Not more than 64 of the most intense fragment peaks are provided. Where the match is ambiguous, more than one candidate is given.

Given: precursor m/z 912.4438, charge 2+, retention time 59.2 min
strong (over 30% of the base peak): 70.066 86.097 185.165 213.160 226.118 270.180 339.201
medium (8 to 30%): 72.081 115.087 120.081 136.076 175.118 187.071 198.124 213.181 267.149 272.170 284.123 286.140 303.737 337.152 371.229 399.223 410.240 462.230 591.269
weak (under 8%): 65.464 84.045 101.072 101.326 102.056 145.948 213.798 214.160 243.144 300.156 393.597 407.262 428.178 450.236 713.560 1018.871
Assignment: IVGEPQLAYDFEATDR [uncertain]
Observed mass: 1822.873 Da
Ions assigned: {"70.066": "imm. P", "72.081": "imm. V", "84.045": "imm. E-H2O", "86.097": "imm. L/I", "101.072": "imm. Q", "102.056": "imm. E", "120.081": "imm. F", "136.076": "imm. Y", "175.118": "y1", "185.165": "a2", "187.071": "int(GE)", "198.124": "int(PQ-CO)", "213.160": "b2", "226.118": "int(PQ)", "270.180": "b3", "284.123": "int(GEP)", "286.140": "int(VGE)", "339.201": "int(PQL)", "371.229": "a4", "399.223": "b4", "410.240": "int(PQLA)", "462.230": "y4", "591.269": "y5"}

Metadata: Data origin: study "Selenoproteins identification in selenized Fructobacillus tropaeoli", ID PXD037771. Species of origin: Fructobacillus tropaeoli. The study examines how the lactic acid bacterium Fructobacillus tropaeoli CRL 2034 makes selenoproteins. Cells were grown with 0 or 5 ppm selenium, and their cell-free extracts were separated by size-exclusion chromatography with selenium detection by ICP-MS. The main selenium peak was then digested and analysed by shotgun proteomics. Recorded for this sample: strain: CRL 2034; material: cell-free extract; medium: MRSf; time: 24 h growth; extract: size-exclusion chromatography selenium peak fraction, trypsin digest. Protein cleavage by trypsin. Acquisition details: instrument Q Exactive HF, fragmentation HCD.